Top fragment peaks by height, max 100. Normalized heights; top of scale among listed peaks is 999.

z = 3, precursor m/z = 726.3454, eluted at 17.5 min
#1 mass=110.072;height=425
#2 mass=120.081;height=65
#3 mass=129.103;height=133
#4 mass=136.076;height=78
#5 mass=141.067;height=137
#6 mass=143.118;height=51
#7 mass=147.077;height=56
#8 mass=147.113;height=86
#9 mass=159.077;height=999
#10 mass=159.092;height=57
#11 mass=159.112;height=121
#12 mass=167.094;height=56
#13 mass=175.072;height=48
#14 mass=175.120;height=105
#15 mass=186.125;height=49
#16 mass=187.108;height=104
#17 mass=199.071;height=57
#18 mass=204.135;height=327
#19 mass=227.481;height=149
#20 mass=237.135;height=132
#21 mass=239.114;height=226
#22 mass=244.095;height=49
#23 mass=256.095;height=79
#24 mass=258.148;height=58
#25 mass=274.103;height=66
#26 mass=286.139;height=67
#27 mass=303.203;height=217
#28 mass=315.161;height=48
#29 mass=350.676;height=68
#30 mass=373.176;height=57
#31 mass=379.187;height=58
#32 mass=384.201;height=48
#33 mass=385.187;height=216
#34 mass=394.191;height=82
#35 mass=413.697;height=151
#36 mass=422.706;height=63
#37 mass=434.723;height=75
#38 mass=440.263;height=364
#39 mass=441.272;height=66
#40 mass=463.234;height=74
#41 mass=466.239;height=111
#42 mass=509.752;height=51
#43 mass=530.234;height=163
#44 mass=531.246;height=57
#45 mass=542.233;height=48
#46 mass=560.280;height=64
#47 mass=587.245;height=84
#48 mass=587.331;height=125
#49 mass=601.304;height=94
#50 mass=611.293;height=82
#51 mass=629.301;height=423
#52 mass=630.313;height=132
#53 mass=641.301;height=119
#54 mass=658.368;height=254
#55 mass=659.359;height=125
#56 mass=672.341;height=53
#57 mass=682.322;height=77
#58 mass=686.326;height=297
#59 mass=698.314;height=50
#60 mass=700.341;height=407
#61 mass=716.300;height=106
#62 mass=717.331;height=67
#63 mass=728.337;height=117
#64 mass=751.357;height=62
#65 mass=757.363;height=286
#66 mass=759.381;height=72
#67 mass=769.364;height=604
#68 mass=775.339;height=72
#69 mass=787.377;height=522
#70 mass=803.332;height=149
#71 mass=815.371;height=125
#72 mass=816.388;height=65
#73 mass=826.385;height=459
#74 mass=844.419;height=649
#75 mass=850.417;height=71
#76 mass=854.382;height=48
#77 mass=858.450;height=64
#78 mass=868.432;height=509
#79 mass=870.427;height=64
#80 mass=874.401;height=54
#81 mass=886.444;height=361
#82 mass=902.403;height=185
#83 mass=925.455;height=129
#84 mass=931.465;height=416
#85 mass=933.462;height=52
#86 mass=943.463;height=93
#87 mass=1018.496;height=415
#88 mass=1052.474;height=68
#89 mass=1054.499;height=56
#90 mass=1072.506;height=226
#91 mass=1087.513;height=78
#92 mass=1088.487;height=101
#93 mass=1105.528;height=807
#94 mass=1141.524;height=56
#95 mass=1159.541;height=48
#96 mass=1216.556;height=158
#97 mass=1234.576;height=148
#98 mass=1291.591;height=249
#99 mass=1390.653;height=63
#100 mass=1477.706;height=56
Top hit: HTFSGVASVE[+57.0215]SSSGEAFHVGK (0.70)
Observed mass: 2176.014 Da
Peak identities: 147.113 is y(1), 204.135 is y(2), 303.203 is y(3), 440.263 is y(4), 587.331 is y(5), 658.368 is y(6), 931.465 is y(9), 466.239 is y(9)^2, 1018.496 is y(10), 509.752 is y(10)^2, 1105.528 is y(11), 1291.591 is y(12), 1390.653 is y(13), 1477.706 is y(14), 239.114 is b(2), 530.234 is b(5), 629.301 is b(6), 315.161 is b(6)^2, 700.341 is b(7), 350.676 is b(7)^2, 787.377 is b(8), 394.191 is b(8)^2, 886.444 is b(9), 1072.506 is b(10), 1159.541 is b(11), 129.103 is y(1)-H2O, 186.125 is y(2)-H2O, 187.108 is y(2)-NH3, 1087.513 is y(11)-H2O, 611.293 is b(6)-H2O, 769.364 is b(8)-H2O, 385.187 is b(8)-H2O^2, 868.432 is b(9)-H2O, 434.723 is b(9)-H2O^2, 1054.499 is b(10)-H2O, 1141.524 is b(11)-H2O, 759.381 is a(8), 858.450 is a(9), 141.067 is internal AS-H2O, 147.077 is internal SS-CO, 159.077 is internal AS, 175.072 is internal SS, 237.135 is internal HV, 256.095 is internal E[+57.0215]S-H2O, 274.103 is internal E[+57.0215]S, 286.139 is internal VE[+57.0215], 384.201 is internal FHV, 110.072 is Imm-H, 120.081 is Imm-F

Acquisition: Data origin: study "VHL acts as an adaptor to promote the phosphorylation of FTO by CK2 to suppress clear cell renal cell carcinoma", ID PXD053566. The specimen is from Homo sapiens. The study asks how loss of the VHL E3 ligase drives clear cell renal cell carcinoma, and proposes that VHL binds the m6A demethylase FTO and acts as an adaptor for CK2 phosphorylation of FTO. Two proteomics runs are deposited, likely from interaction or phosphorylation analysis of cultured cells. Protease for the digest: trypsin. Setup: Q Exactive HF, HCD.